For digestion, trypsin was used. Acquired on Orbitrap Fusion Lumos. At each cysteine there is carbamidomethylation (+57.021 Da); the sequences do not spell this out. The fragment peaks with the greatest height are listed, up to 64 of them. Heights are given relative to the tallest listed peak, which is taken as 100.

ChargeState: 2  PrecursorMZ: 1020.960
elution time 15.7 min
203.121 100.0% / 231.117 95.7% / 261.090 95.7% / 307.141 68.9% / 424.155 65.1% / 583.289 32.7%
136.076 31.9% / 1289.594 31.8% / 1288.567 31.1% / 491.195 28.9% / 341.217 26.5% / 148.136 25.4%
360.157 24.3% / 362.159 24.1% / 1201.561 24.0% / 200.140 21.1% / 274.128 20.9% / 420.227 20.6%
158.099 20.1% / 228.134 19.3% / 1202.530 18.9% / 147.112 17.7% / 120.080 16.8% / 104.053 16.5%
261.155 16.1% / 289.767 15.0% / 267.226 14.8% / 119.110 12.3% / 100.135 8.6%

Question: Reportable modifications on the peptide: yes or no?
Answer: No reportable modification.

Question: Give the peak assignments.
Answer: imm. M (104.053), imm. F (120.080), imm. Y (136.076), y1 (147.112), a2 (203.121), b2 (231.117), int(ME) (261.090), y2 (307.141), int(VME) (360.157), b3 (362.159), y3 (420.227), int(MEY) (424.155), b4 (491.195), y4 (583.289), y10 (1201.561), y11 (1288.567)

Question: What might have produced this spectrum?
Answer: MVMEYVSGGELFDYICK
Chance of being right: 99%
Other possibilities: none close

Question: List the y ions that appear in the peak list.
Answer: y1, y2, y3, y4, y10 and y11.